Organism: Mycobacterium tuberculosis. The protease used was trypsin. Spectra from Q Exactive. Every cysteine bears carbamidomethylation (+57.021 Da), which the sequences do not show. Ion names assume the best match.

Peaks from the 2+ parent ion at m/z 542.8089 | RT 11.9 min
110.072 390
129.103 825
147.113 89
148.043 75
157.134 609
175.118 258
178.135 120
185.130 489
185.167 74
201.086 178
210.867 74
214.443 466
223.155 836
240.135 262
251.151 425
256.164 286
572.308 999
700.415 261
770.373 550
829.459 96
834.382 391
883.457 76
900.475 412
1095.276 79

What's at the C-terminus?
The residue is arginine (R).

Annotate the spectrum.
{"y1": 175.118, "y5": 572.308, "y6": 700.415, "y7": 829.459, "y8": 900.475, "b2": 185.130, "b3": 256.164, "y8-NH3": 883.457, "a2": 157.134, "int(AE)": 201.086}

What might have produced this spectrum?
ALAEKPQATR, 99%

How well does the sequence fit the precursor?
-0.4 ppm, based on a calculated m/z of 542.8091.